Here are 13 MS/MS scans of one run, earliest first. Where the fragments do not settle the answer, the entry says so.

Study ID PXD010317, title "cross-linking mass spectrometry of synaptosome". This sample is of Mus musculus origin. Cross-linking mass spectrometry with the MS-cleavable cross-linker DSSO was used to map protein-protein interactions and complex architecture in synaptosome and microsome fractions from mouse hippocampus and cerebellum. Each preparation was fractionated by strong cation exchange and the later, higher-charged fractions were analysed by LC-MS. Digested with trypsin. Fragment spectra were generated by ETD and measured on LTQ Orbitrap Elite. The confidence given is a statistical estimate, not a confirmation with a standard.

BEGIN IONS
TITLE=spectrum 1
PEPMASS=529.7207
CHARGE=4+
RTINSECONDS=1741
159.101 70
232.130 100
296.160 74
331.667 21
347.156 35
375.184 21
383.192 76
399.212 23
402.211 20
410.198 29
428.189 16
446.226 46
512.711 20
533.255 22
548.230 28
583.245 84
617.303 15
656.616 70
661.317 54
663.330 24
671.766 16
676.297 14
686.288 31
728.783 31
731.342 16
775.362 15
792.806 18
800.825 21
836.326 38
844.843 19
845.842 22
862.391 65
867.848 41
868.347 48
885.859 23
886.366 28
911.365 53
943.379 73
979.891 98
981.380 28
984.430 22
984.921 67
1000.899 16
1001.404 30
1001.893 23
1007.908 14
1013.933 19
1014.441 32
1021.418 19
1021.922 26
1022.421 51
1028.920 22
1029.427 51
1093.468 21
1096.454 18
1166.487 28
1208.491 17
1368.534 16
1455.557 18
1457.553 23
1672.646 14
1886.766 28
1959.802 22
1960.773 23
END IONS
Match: VDDVSQNSC[Carbamidomethyl]ADC[Carbamidomethyl]SAAHSHR
Probability correct: 99%
Explained intensity: 64%
Labelled peaks: 159.101 = z1; 232.130 = c2; 296.160 = z2; 331.667 = z6^2+; 347.156 = c3; 375.184 = z7^2+; 383.192 = z3; 399.212 = y3; 446.226 = c4; 512.711 = z9^2+; 533.255 = c5; 548.230 = z10^2+; 661.317 = c6; 663.330 = z6+H; 671.766 = z12^2+; 728.783 = z13^2+; 775.362 = c7; 792.806 = z14^2+; 836.326 = z15^2+; 862.391 = c8; 867.848 = c16^2+; 868.347 = c16^2+ iso1; 885.859 = z16^2+; 886.366 = z16^2+ iso1; 911.365 = c17^2+; 943.379 = z17^2+; 979.891 = c18^2+; 1000.899 = z18^2+; 1001.404 = z18^2+ iso1; 1021.418 = c9-H; 1022.421 = c9; 1093.468 = c10; 1208.491 = c11; 1368.534 = c12; 1455.557 = c13; 1886.766 = z17+H

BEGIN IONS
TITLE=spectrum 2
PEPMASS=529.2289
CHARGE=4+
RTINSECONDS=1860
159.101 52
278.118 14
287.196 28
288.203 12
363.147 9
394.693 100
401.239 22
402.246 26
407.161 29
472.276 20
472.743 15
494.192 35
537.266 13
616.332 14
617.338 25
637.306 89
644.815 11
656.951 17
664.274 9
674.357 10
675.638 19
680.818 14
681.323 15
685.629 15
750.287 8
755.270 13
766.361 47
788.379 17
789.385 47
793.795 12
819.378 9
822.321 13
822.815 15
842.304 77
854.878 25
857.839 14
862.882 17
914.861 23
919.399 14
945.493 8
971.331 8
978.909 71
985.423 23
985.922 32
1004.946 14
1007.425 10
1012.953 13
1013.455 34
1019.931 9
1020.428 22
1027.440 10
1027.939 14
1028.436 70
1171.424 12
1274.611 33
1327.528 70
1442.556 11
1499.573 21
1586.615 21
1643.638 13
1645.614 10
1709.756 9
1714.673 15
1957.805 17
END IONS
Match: EMESC[Carbamidomethyl]TSEAERDGSGANKR
Probability correct: 99%
Explained intensity: 71%
Labelled peaks: 159.101 = z1; 278.118 = c2; 287.196 = z2; 288.203 = z2+H; 394.693 = z8^2+; 401.239 = z3; 402.246 = z3+H; 407.161 = c3; 472.276 = z4; 472.743 = z9^2+; 494.192 = c4; 537.266 = z10^2+; 616.332 = z6; 617.338 = z6+H; 637.306 = z12^2+; 656.951 = z18^3+; 664.274 = c11^2+; 674.357 = z7+H; 680.818 = z13^2+; 681.323 = z13^2+ iso1; 750.287 = c13^2+; 755.270 = c6; 788.379 = z8; 789.385 = z8+H; 822.321 = c15^2+; 842.304 = c7; 854.878 = z16^2+; 857.839 = c16^2+; 914.861 = c17^2+; 919.399 = z17^2+; 945.493 = z9+H; 978.909 = c18^2+; 1171.424 = c10; 1274.611 = z12+H; 1327.528 = c11; 1442.556 = c12; 1499.573 = c13; 1586.615 = c14; 1643.638 = c15; 1709.756 = z16+H; 1714.673 = c16

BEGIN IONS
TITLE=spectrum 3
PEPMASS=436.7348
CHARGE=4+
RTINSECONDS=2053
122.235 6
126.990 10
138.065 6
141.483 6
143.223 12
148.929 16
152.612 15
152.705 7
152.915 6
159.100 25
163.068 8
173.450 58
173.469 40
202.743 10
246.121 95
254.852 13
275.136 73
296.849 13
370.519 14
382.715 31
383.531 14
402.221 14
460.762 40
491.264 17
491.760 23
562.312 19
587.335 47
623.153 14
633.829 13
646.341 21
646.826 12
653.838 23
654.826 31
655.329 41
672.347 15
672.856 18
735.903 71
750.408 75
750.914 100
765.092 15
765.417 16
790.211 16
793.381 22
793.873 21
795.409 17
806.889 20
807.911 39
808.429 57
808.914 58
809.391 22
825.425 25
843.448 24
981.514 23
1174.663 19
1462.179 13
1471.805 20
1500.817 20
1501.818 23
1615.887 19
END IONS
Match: EQEPAGPVRAPPPRDK
Probability correct: 90%
Explained intensity: 44%
Labelled peaks: 246.121 = z2; 275.136 = c2; 382.715 = z7^2+; 402.221 = z3; 460.762 = z8^2+; 491.264 = c9^2+; 587.335 = z11^2+; 672.347 = c13^2+; 735.903 = z14^2+; 750.408 = c14^2+; 750.914 = c14^2+ iso1; 807.911 = c15^2+; 825.425 = c8; 981.514 = c9; 1471.805 = z14+H

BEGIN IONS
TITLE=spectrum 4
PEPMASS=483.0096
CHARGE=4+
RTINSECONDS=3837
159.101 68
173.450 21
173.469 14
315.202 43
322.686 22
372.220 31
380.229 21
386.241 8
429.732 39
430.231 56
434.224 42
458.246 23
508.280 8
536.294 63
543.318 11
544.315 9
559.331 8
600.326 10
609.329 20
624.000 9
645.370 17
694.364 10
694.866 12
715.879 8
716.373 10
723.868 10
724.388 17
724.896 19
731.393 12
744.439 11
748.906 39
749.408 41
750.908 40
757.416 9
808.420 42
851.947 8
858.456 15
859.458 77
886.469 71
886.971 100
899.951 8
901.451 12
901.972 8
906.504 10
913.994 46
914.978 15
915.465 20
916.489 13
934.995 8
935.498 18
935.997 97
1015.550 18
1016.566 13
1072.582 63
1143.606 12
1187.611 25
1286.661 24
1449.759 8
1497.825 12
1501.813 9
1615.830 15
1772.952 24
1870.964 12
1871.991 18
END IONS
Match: SEVTSPIQRGDVTIDRR
Probability correct: 99%
Explained intensity: 70%
Labelled peaks: 159.101 = z1; 315.202 = z2; 322.686 = z5^2+; 372.220 = z6^2+; 429.732 = z7^2+; 430.231 = z3; 434.224 = c4; 458.246 = z8^2+; 508.280 = c9^2+; 536.294 = z9^2+; 543.318 = z4; 559.331 = y4; 600.326 = z10^2+; 609.329 = z16^3+; 645.370 = z5+H; 694.364 = c13^2+; 694.866 = c13^2+ iso1; 731.393 = c7; 744.439 = z6+H; 748.906 = z13^2+; 749.408 = z13^2+ iso1; 750.908 = c14^2+; 808.420 = c15^2+; 858.456 = z7; 859.458 = c8; 886.469 = c16^2+; 886.971 = c16^2+ iso1; 915.465 = z8; 916.489 = z8+H; 1015.550 = c9; 1072.582 = c10; 1187.611 = c11; 1286.661 = c12; 1497.825 = z13+H; 1615.830 = c15

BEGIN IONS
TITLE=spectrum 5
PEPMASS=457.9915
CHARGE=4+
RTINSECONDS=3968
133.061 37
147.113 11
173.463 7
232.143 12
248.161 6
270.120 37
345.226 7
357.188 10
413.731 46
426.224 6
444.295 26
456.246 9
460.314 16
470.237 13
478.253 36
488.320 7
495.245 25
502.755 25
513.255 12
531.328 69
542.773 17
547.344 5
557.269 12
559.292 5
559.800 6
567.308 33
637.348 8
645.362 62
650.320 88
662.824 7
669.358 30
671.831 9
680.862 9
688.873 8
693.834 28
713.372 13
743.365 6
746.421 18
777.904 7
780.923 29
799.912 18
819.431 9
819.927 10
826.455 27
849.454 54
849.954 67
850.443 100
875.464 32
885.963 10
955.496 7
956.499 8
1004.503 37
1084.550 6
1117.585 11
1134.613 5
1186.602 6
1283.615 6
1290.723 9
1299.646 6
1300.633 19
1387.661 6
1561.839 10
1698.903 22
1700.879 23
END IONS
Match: DHTVSRLEETNSVLTK
Probability correct: 99%
Explained intensity: 75%
Labelled peaks: 133.061 = c1; 147.113 = y1; 232.143 = z2; 248.161 = y2; 270.120 = c2; 345.226 = z3; 357.188 = c6^2+; 413.731 = c7^2+; 444.295 = z4; 460.314 = y4; 470.237 = c4; 478.253 = c8^2+; 502.755 = z9^2+; 531.328 = z5; 542.773 = c9^2+; 547.344 = y5; 557.269 = c5; 559.292 = z10^2+; 637.348 = z11^2+; 650.320 = c11^2+; 680.862 = z12^2+; 693.834 = c12^2+; 713.372 = c6; 743.365 = c13^2+; 746.421 = z7; 780.923 = z14^2+; 799.912 = c14^2+; 826.455 = c7; 849.454 = z15^2+; 849.954 = z15^2+ iso1; 850.443 = c15^2+; 875.464 = z8; 955.496 = c8; 956.499 = c8 iso1; 1004.503 = z9; 1084.550 = c9; 1117.585 = z10; 1561.839 = z14+H; 1698.903 = z15+H

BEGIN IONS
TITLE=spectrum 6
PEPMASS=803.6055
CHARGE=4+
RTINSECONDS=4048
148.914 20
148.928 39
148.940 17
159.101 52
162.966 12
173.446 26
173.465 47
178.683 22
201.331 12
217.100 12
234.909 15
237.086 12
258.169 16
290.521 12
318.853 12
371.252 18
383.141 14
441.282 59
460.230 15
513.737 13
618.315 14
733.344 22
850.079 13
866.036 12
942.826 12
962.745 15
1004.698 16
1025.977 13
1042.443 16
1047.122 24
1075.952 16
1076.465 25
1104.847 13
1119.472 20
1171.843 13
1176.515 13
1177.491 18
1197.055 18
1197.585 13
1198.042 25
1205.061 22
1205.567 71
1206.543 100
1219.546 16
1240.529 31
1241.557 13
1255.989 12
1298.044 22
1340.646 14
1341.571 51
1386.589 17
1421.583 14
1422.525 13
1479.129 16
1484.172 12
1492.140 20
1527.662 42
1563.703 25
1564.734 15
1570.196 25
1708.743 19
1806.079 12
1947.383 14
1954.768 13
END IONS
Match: GDGGRHPSDEAANGPASGEQADGSLEDSC[Carbamidomethyl]IVR
Probability correct: 90%
Explained intensity: 26%
Labelled peaks: 159.101 = z1; 258.169 = z2; 371.252 = z3; 460.230 = c5; 618.315 = z5; 733.344 = z6; 1075.952 = c23^2+; 1119.472 = c24^2+; 1240.529 = c26^2+; 1298.044 = c27^2+; 1341.571 = c28^2+; 1421.583 = c29^2+; 1527.662 = c31^2+; 1563.703 = z14+H

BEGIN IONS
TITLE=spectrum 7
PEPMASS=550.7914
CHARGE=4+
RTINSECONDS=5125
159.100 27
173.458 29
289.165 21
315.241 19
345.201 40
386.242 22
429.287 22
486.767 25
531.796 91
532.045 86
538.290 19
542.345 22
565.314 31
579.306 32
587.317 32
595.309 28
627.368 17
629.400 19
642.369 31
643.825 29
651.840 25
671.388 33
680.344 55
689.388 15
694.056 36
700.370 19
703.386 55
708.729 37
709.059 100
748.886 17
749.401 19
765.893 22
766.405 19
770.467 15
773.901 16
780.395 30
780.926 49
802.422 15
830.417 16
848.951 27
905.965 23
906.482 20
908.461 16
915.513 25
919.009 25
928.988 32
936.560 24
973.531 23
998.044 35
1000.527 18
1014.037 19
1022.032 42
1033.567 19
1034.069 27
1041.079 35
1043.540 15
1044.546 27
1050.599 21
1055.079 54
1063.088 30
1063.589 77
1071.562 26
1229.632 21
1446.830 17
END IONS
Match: TGLPREMLEGQDSKLPSSVR
Probability correct: 99%
Explained intensity: 30%
Labelled peaks: 159.100 = z1; 345.201 = z3; 386.242 = c4; 486.767 = z9^2+; 542.345 = c5; 579.306 = z11^2+; 642.369 = z6; 643.825 = z12^2+; 671.388 = c6; 700.370 = z13^2+; 765.893 = z14^2+; 770.467 = z7; 780.395 = c14^2+; 802.422 = c7; 830.417 = z15^2+; 908.461 = z16^2+; 915.513 = c8; 928.988 = c17^2+; 973.531 = z9+H; 1022.032 = c19^2+; 1043.540 = c9-H; 1044.546 = c9; 1229.632 = c11

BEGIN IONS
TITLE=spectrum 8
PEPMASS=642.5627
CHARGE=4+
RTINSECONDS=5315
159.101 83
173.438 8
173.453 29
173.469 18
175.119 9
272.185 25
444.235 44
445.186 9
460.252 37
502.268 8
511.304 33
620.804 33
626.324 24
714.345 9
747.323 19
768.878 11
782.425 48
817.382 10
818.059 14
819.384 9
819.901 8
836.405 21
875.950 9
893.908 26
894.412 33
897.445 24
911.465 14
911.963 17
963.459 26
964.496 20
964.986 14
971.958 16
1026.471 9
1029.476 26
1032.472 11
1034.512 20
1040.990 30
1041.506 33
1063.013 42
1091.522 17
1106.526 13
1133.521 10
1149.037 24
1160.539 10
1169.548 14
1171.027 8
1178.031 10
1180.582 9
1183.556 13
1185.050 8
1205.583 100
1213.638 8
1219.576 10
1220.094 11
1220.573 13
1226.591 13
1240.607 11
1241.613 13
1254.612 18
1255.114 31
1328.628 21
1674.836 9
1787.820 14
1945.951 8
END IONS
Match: TLAAHDRDNQTAPQTLADMGGDLR
Probability correct: 99%
Explained intensity: 66%
Labelled peaks: 159.101 = z1; 175.119 = y1; 272.185 = z2; 444.235 = z4; 460.252 = y4; 511.304 = c5; 620.804 = c11^2+; 626.324 = c6; 747.323 = z7; 768.878 = c14^2+; 782.425 = c7; 817.382 = z23^3+; 836.405 = z16^2+; 875.950 = c16^2+; 893.908 = z17^2+; 894.412 = z17^2+ iso1; 897.445 = c8; 911.465 = c17^2+; 911.963 = c17^2+ iso1; 971.958 = z18^2+; 1029.476 = z19^2+; 1032.472 = z10; 1034.512 = c19^2+; 1063.013 = c20^2+; 1091.522 = c21^2+; 1133.521 = z21^2+; 1149.037 = c22^2+; 1160.539 = z11; 1205.583 = c23^2+; 1240.607 = c11; 1241.613 = c11 iso1; 1328.628 = z13; 1787.820 = z17+H

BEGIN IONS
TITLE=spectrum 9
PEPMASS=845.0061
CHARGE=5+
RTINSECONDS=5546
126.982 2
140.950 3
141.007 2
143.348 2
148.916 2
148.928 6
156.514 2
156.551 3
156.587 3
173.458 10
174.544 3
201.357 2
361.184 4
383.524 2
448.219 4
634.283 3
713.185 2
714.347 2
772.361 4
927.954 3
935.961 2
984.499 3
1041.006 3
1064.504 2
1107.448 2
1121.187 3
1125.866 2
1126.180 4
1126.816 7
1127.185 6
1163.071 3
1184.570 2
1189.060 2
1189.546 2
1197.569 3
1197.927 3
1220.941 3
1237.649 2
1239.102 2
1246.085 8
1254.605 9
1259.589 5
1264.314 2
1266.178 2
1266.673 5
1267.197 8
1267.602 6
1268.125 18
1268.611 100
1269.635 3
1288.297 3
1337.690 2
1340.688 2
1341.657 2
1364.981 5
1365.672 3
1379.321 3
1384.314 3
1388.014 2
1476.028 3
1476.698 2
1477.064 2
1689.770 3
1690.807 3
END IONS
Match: DVEMGNSVIEENEM[Oxidation]KKPYQLIAQDNEPEKPVADSETK
Probability correct: 30%
Lower-ranked matches: DVEM[Oxidation]GNSVIEENEMKKPYQLIAQDNEPEKPVADSETK, 30%
Labelled peaks (best match): 361.184 = z3; 448.219 = z4; 634.283 = z6; 714.347 = z13^2+; 927.954 = z17^2+; 984.499 = z18^2+; 1184.570 = z11

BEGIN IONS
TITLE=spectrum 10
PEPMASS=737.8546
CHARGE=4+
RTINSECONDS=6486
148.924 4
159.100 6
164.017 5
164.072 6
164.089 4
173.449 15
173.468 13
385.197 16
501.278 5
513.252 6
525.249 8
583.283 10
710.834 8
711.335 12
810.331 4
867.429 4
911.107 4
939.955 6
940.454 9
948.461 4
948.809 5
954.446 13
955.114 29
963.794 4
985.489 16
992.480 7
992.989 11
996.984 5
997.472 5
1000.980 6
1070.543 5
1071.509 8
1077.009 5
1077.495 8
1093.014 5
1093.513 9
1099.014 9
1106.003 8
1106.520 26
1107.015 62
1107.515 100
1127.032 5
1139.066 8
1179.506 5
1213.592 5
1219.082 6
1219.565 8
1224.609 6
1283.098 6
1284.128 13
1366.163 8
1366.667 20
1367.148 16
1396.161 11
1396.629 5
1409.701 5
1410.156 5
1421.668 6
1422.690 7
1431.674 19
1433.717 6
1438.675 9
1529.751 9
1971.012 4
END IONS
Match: AMAFSTAYPGGFTIPRPSGGGVHC[Carbamidomethyl]QEPR
Probability correct: 90%
Explained intensity: 25%
Labelled peaks: 159.100 = z1; 385.197 = z3; 513.252 = z4; 525.249 = c5; 710.834 = z13^2+; 711.335 = z13^2+ iso1; 810.331 = z6; 939.955 = z17^2+; 940.454 = z17^2+ iso1; 954.446 = z27^3+; 992.480 = c20^2+; 992.989 = c20^2+ iso1; 996.984 = z19^2+; 1070.543 = c22^2+; 1071.509 = c11; 1127.032 = z21^2+; 1139.066 = c23^2+; 1219.082 = c24^2+; 1283.098 = c25^2+; 1396.161 = c27^2+; 1421.668 = z13+H; 1529.751 = c15

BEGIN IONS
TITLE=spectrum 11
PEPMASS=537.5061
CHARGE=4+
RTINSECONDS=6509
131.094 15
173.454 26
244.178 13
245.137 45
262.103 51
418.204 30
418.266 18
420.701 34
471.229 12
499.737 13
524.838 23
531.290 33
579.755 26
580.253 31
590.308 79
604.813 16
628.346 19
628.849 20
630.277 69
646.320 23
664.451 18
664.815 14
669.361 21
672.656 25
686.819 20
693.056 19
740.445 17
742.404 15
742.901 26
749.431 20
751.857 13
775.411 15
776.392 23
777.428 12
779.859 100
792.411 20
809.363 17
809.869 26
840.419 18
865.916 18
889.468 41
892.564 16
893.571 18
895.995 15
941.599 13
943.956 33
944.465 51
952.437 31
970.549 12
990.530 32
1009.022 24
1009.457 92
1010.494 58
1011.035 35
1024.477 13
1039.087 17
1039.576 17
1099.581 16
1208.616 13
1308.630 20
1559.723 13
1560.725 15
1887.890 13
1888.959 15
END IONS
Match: DERLDGHTGC[Carbamidomethyl]TLWTPFNK
Probability correct: 99%
Explained intensity: 61%
Labelled peaks: 131.094 = z1; 245.137 = z2; 262.103 = c2; 418.204 = c3; 420.701 = c7^2+; 471.229 = c8^2+; 499.737 = c9^2+; 531.290 = c4; 579.755 = c10^2+; 580.253 = c10^2+ iso1; 590.308 = z5; 630.277 = c11^2+; 646.320 = c5; 672.656 = z17^3+; 686.819 = c12^2+; 751.857 = z13^2+; 776.392 = z6; 779.859 = c13^2+; 792.411 = y6; 809.363 = z14^2+; 809.869 = z14^2+ iso1; 865.916 = z15^2+; 889.468 = z7; 943.956 = z16^2+; 944.465 = z16^2+ iso1; 952.437 = c16^2+; 990.530 = z8; 1009.457 = c17^2+; 1308.630 = z11

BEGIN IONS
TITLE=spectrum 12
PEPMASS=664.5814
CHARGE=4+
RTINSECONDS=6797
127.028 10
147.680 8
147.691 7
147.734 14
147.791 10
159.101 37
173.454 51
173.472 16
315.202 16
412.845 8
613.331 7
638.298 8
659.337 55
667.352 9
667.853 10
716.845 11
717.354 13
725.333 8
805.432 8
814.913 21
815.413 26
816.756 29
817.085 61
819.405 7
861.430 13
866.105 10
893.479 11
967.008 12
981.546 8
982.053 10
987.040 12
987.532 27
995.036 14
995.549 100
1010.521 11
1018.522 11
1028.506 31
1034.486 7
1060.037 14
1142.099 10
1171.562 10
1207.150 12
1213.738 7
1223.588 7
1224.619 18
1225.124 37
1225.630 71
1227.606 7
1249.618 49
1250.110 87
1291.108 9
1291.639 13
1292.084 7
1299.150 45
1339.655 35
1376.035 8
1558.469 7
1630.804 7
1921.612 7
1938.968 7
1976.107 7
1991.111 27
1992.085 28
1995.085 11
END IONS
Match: TC[Carbamidomethyl]PYVSFRVPDYPGDDGSVLVRR
Probability correct: 90%
Explained intensity: 32%
Labelled peaks: 159.101 = z1; 315.202 = z2; 638.298 = c5; 659.337 = z12^2+; 716.845 = z13^2+; 725.333 = c6; 814.913 = z15^2+; 815.413 = z15^2+ iso1; 1028.506 = c8; 1171.562 = c21^2+; 1224.619 = c10; 1249.618 = c22^2+; 1250.110 = c22^2+ iso1; 1339.655 = c11

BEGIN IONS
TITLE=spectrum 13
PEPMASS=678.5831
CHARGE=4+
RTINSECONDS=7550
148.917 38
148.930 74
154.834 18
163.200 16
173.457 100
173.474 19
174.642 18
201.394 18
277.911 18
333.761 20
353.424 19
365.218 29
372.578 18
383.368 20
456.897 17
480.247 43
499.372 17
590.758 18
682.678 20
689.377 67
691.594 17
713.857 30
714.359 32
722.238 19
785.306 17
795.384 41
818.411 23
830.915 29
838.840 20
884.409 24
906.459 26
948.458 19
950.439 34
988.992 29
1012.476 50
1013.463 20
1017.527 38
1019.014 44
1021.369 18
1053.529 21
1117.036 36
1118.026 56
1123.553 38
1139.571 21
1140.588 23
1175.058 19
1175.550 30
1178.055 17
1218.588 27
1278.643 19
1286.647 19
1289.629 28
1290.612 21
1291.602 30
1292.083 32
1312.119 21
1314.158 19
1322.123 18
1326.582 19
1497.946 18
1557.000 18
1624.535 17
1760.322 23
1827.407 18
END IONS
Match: ALYDEESTIIHHYAFSENPTVFK
Probability correct: 90%
Explained intensity: 34%
Labelled peaks: 365.218 = c3; 480.247 = c4; 689.377 = z6; 713.857 = c12^2+; 714.359 = c12^2+ iso1; 795.384 = c13^2+; 818.411 = z7; 830.915 = c14^2+; 906.459 = z8+H; 1012.476 = c17^2+; 1053.529 = z9+H; 1117.036 = z19^2+; 1118.026 = c19^2+; 1123.553 = z10; 1139.571 = y10; 1289.629 = c11; 1291.602 = c22^2+